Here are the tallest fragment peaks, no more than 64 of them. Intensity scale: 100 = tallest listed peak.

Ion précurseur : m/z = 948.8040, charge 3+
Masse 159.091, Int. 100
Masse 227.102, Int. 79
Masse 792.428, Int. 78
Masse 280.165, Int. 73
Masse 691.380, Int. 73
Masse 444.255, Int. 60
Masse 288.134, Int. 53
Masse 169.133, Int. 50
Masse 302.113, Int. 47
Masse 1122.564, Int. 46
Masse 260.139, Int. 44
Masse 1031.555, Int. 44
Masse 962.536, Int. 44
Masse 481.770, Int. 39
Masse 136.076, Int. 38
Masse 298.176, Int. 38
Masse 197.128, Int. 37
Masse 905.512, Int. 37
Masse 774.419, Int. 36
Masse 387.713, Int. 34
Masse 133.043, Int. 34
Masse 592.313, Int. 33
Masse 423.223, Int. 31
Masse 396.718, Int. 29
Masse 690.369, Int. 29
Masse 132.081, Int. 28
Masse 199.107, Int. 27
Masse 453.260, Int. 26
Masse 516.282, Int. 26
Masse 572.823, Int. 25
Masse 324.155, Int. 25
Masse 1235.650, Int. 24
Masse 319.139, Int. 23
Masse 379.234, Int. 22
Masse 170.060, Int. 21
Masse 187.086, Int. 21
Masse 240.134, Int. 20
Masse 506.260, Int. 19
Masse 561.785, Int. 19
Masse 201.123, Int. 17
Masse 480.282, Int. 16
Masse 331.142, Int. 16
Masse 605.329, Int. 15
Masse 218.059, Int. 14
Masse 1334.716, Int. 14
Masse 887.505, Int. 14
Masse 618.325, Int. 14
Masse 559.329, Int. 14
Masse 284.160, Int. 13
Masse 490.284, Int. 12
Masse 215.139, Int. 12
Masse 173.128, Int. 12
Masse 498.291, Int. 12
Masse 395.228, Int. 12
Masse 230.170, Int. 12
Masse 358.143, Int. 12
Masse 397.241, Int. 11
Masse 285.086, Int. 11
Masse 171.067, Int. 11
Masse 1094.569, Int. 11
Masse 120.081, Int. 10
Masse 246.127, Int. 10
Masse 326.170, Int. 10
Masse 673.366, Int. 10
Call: [TMT6plex]-SSSTVTLGC[Carbamidomethyl]LVSSYMPEPVTVTWN (0.90)
PTMs: a TMT 6/10/11-plex tag on the N-terminus and carbamidomethylation on C9
Calculated monoisotopic mass: 2843.3924 Da
Precursor error: -0.8 ppm
Bond coverage: 9 of 23
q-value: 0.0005
Order taken from the database: S1-T4, S12-T22, W23-N24
Peak labels: 133.043 = C(cam) immonium | 136.076 = Y immonium | 159.091 = W immonium | 230.170 = whole tag | 280.165 = int PVT-H2O | 298.176 = int PVT | 302.113 = y2-NH3 | 319.139 = y2 | 324.155 = int PEP | 326.170 = int EPV | 331.142 = int LGC[Carbamidomethyl] | 358.143 = int MPE | 397.241 = int PVTV | 423.223 = int PEPV | 498.291 = int PVTVT | 592.313 = b4 | 673.366 = b5-H2O | 691.380 = b5 | 774.419 = b6-H2O | 792.428 = b6 | 887.505 = b7-H2O | 905.512 = b7 | 962.536 = b8 | 1094.569 = a9 | 1122.564 = b9 | 1235.650 = b10 | 1334.716 = b11

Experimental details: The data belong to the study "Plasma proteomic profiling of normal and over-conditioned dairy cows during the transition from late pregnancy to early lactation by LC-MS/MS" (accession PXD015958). The sample was prepared from Bos taurus. Recorded for this sample: strain: Holstein; material: blood plasma. Proteins were digested with trypsin. The instrument in this experiment was Q Exactive Plus.